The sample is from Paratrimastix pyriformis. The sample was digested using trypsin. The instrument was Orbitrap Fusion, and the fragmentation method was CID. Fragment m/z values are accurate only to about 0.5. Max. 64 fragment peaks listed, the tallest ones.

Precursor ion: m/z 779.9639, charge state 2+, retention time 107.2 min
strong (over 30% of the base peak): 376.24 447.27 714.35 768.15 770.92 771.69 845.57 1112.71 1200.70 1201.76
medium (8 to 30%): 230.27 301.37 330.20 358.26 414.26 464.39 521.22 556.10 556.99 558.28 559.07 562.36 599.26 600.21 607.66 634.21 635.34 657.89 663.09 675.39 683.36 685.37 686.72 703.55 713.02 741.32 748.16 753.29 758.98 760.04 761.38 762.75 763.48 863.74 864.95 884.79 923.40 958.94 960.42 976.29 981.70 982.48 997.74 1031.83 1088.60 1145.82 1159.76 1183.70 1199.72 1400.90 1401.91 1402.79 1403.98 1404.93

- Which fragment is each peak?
  376.24 is y1, 447.27 is y2, 562.36 is y3, 675.39 is y4, 845.57 is y6, 960.42 is y7, 1145.82 is y9, 301.37 is b1, 414.26 is b2, 599.26 is b4, 714.35 is b5, 997.74 is b8, 1112.71 is b9, 1183.70 is b10, 358.26 is y1-18, 753.29 is b6-18, 770.92 is prec-18^2

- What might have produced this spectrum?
  1. (+229.16)-ALNADGLLDAK(+229.16) (confidence 99%)

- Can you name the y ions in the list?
  y1, y2, y3, y4, y6, y7 and y9.

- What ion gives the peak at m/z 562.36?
  m/z 562.36, ion y3, the last 3 residues (DAK), charge 1+.

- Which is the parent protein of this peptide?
  Separase (PAPYR_9945, A0ABQ8UCN3), residues 2195 to 2205.

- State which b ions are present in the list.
  b1, b2, b4, b5, b8, b9 and b10.